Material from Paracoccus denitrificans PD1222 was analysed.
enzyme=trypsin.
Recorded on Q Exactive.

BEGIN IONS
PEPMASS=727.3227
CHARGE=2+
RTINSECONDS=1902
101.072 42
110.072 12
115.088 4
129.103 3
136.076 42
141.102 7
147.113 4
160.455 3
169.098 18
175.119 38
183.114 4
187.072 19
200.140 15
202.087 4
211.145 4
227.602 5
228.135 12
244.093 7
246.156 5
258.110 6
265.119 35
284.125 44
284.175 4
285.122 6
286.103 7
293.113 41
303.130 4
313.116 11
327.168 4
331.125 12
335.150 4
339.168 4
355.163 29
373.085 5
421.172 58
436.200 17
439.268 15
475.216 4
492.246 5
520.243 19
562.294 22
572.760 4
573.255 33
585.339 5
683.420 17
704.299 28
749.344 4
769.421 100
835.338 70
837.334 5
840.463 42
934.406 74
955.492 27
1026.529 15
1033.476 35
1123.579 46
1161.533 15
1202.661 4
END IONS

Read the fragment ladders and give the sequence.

The precursor, m/z 727.3227 with charge state 2+, has neutral mass 1452.631 Da.

y series, C-terminal residue first, counted from water plus a proton (19.018):
y1 175.119: +156.101 = R
y2 335.150: +160.031 = C(+57.02)
y3 436.200: +101.050 = T
y4 573.255: +137.055 = H
y5 704.299: +131.044 = M
y6 835.338: +131.039 = M
y7 934.406: +99.068 = V
y8 1033.476: +99.070 = V
y9 1161.533: +128.057 = Q
Gap from the last y ion to MH+: 292.11 = a gap, perhaps E + Y

b ions: N-terminus first, starting mass one proton (1.007):
b2 293.113: +292.106 = a gap, perhaps E + Y
b3 421.172: +128.059 = Q
b4 520.243: +99.071 = V

Result: <292.106>QVVMMHTC(cam)R, incomplete where a mass is shown.

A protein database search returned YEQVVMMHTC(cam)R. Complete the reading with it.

292.106 = YE (calculated 292.106)
Total: 1452.631 Da calculated, 1452.631 Da from the precursor.

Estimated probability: 99%
Peak annotations:
m/z 934.406: y7
m/z 835.338: y6
m/z 421.172: b3
m/z 136.076: Y immonium
m/z 101.072: Q immonium
m/z 293.113: b2
m/z 175.119: y1
m/z 265.119: a2
m/z 1033.476: y8
m/z 573.255: y4
m/z 704.299: y5
m/z 520.243: b4
m/z 436.200: y3
m/z 1161.533: y9
m/z 200.140: QV-CO internal
m/z 228.135: QV internal
m/z 110.072: H immonium
m/z 258.110: EQ internal
m/z 492.246: a4
m/z 335.150: y2
m/z 572.760: y9-NH3(2+)